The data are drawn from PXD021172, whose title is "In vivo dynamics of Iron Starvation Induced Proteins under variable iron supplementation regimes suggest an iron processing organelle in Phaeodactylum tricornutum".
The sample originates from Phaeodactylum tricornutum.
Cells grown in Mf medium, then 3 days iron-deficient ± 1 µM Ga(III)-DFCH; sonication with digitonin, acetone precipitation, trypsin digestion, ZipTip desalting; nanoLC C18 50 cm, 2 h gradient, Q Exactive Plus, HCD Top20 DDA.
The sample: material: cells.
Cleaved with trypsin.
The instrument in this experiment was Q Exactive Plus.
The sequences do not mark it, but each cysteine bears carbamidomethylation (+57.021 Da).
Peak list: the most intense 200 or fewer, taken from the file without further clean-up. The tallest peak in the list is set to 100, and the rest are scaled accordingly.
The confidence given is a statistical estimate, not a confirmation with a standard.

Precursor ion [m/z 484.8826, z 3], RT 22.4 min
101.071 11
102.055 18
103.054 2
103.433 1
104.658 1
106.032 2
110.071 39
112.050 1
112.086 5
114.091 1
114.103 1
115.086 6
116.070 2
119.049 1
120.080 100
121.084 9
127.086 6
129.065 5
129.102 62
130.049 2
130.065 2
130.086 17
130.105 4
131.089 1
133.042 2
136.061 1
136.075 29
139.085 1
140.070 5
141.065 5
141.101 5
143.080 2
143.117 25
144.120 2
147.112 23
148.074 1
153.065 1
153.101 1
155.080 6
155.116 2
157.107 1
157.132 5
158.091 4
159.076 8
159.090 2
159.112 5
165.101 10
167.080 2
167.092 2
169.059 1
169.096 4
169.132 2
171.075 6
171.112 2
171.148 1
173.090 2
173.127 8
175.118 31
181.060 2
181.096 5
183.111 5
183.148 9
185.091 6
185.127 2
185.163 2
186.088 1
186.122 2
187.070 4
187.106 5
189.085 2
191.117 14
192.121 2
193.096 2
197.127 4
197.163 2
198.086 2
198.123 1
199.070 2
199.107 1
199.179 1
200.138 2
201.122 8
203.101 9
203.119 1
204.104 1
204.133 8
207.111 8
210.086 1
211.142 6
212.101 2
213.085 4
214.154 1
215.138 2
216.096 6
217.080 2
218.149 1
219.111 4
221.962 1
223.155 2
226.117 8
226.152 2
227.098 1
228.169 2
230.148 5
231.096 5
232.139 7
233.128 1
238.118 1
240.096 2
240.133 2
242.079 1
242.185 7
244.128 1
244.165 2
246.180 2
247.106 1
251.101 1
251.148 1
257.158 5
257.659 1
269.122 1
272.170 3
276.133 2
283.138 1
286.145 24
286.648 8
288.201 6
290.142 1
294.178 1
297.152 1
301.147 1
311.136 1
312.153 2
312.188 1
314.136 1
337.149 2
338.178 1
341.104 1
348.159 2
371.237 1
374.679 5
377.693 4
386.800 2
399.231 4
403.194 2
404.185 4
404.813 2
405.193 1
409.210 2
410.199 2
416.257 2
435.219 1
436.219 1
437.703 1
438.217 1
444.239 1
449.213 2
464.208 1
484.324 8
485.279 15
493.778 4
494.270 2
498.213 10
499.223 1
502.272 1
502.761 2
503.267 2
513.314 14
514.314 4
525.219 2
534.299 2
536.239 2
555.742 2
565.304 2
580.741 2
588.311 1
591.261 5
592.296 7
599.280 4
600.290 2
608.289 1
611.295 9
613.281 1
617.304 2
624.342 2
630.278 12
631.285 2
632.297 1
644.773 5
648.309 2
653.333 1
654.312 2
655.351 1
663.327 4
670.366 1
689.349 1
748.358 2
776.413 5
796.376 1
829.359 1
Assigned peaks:
y1 +R 175.118
y3 +YC 498.213
y4 +I 611.295
y5 +H 748.358
y5++ 374.679
y6++ +A 410.199
y8++ +DD 525.219
b2 +FQ 276.133
b3 +Q 404.185
y1-H2O 157.107
y1-NH3 158.091
y9-NH3++ 580.741
y10-NH3++ 644.773
immonium Q 101.071
immonium H 110.071
immonium R-NH3 112.086
immonium F 120.080
immonium C(cam) 133.042
immonium Y 136.075
immonium F M+1 121.084
Top hit: FQQDDAHIYCR
How sure: confident
Molecular formula: C62H89N19O20S
Explained intensity: 28%
Backbone bonds with an ion: 7 of 10
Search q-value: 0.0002
From protein: threonine--tRNA ligase (PTTT1_LOCUS45069, A0A8J9SDB7)
Protein positions: 141-151
Protein's organism: Phaeodactylum tricornutum
Precursor neutral mass: 1451.626 Da
Residues the ladder does not order: F1-Q2, Y9-C10